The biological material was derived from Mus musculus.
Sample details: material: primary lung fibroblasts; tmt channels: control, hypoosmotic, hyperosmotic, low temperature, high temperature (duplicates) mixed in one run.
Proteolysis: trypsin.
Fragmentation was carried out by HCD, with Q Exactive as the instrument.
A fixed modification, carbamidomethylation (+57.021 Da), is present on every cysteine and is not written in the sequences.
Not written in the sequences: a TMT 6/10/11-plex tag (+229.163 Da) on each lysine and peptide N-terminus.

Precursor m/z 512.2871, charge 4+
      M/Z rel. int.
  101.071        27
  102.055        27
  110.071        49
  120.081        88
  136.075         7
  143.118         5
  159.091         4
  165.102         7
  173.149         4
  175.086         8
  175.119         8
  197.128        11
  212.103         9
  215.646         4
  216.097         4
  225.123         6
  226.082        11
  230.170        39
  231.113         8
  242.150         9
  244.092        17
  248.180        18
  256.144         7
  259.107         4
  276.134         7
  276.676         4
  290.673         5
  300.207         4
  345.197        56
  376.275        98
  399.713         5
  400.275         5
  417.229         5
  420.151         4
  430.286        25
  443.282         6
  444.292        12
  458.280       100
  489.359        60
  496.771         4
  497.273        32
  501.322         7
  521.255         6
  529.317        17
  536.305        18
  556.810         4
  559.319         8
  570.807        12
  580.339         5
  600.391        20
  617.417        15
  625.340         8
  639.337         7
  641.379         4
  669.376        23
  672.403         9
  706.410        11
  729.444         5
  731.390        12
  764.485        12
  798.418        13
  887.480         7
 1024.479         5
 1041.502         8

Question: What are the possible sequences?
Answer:
#1 DIPNENELQFQIK	0.99

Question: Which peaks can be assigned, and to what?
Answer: imm(Q) 101.07 | imm(E) 102.06 | imm(F) 120.08 | internal PN 212.10 | internal NE-CO 216.10 | internal NE-H2O 226.08 | cleaved tag 230.17 | internal LQ 242.15 | internal NE 244.09 | internal QF 276.13 | b(1) 345.20 | y(1) 376.28 | a(2) 430.29 | b(2) 458.28 | y(2) 489.36 | y(3)-NH3 600.39 | y(3) 617.42 | a(4) 641.38 | b(4) 669.38 | y(4) 764.49 | b(5) 798.42 | b(7)-NH3 1024.48 | b(7) 1041.50

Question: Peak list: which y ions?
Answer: y1, y2, y3 and y4.